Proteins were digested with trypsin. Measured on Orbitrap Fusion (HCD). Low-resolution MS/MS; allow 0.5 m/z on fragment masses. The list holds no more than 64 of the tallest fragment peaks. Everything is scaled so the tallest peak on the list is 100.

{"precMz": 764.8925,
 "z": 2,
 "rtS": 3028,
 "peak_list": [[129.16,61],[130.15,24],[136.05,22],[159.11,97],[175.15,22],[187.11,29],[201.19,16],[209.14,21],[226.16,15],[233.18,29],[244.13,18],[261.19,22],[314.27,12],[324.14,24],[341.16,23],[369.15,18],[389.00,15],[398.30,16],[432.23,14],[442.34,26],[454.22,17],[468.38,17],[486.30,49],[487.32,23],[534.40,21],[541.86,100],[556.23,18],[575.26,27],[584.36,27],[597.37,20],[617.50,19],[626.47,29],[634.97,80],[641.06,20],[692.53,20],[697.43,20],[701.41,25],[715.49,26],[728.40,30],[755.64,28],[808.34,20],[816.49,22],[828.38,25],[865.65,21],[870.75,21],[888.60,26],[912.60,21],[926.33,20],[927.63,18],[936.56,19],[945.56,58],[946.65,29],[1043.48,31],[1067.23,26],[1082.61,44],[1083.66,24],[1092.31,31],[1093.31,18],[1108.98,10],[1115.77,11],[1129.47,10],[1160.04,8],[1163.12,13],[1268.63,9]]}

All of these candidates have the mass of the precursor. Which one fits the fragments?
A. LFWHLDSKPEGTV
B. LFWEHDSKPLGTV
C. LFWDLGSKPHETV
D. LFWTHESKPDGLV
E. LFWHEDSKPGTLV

Option E, LFWHEDSKPGTLV.

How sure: 99%
Assignments:
159.11 → Imm-W
233.18 → a2
261.19 → b2
314.27 → y3-H2O
486.30 → y5
541.86 → y10++
556.23 → a4
584.36 → b4
597.37 → y6-NH3
634.97 → y11++
701.41 → y7
816.49 → y8
828.38 → b6
945.56 → y9
946.65 → y9 isotope
1043.48 → b8
1082.61 → y10
1083.66 → y10 isotope
1268.63 → y11